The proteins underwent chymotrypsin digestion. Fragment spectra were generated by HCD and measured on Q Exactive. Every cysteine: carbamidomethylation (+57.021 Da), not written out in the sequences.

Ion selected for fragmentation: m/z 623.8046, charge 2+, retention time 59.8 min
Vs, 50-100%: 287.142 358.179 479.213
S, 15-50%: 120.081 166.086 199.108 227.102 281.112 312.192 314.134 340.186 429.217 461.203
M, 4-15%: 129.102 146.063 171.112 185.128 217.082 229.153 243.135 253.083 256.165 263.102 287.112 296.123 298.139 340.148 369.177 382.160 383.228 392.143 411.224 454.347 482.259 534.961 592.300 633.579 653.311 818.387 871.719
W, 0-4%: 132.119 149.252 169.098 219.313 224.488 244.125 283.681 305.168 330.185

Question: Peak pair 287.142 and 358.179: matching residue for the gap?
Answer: The observed gap, 71.037, agrees with the residue mass of alanine (A), 71.037.

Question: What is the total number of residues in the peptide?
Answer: Its length is 11 residues.

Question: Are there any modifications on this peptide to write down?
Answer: Yes. Modification entry: acetylation on the N-terminus.

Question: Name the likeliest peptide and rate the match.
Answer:
1. [+42.0106]-MIAAPEIPTDF	high, 99%

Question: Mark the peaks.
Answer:
120.08  imm. F
146.06  a1
166.09  y1
169.10  AP internal
171.11  PT-CO internal
185.13  IA internal
199.11  PT internal
217.08  TD internal
227.10  PE internal
243.14  EI internal
256.17  IAA internal
263.10  y2-H2O
281.11  y2
287.14  b2
296.12  PTD-H2O internal
298.14  APE internal
312.19  IPT internal
314.13  PTD internal
330.19  a3
340.19  PEI internal
358.18  b3
369.18  AAPE internal
382.16  y3
411.22  APEI internal
429.22  b4
461.20  y4-H2O
479.21  y4
592.30  y5
653.31  PEIPTD internal
818.39  y7

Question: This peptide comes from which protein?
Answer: Cohesin subunit SA-2 (STAG2, Q8N3U4), residues 1 to 11.

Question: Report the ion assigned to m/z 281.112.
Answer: The ion at m/z 281.112 is y2, corresponding to the last 2 residues (DF), charge 1+.